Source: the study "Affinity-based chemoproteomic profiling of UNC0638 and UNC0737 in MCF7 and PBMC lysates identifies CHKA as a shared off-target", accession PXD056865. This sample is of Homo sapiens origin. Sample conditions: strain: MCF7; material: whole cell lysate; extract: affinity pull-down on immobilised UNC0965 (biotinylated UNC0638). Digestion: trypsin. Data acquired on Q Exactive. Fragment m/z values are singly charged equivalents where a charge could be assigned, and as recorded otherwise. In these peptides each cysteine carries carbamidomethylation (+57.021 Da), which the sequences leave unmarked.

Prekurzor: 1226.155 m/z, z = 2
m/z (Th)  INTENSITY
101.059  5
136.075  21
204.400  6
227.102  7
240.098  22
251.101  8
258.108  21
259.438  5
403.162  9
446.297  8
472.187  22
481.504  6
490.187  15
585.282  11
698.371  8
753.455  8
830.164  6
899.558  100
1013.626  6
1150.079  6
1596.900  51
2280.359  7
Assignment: EQYSISFPESSAIIPVSGITVVK - 60%
Measured neutral mass: 2450.295 Da
Fragment annotation: 136.075 Imm-Y; 227.102 int(PE); 240.098 b2-H2O+; 251.101 int(YS); 258.108 b2+; 403.162 b3-H2O+; 446.297 y4+; 490.187 b4-H2O+; 899.558 y9+; 1596.900 y16+